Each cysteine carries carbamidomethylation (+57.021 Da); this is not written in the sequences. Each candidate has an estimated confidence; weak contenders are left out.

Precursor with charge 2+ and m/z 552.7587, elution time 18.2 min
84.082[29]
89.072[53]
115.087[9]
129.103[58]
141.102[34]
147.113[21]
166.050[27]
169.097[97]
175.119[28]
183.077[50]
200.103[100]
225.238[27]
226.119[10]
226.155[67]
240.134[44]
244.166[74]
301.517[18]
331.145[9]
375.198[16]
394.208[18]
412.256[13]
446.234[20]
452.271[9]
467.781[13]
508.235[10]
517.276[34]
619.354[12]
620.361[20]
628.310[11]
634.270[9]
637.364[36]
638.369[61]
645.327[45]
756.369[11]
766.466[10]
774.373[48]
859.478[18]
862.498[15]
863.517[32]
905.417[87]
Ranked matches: {"AQMEQAAAER": "confident, 99%"}
Modifications: none | Chemical formula: C43H73N15O17S | Calculated mass: 1103.5030 Da | Error: -0.1 ppm | Share of listed intensity explained: 36% | Backbone bonds with an ion: 7 of 9 | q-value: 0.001 | Observed mass: 1103.503 Da | Stretches of unproven order: A1-Q2, A8-E9
Fragment matches: 200.103 (b2), 905.417 (y8), 183.077 (b2-NH3), 774.373 (y7), 645.327 (y6), 517.276 (y5), 175.119 (y1), 446.234 (y4), 375.198 (y3), 628.310 (y6-NH3), 756.369 (y7-H2O), 508.235 (y9-H2O++), 331.145 (b3)

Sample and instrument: The sample comes from Streptomyces peucetius subsp. caesius. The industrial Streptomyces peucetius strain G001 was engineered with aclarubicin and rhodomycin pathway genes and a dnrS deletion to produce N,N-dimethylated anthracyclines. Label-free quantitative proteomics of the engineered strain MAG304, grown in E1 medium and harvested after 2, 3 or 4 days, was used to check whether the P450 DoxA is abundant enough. Digest: trypsin. Acquired on Q Exactive HF with HCD.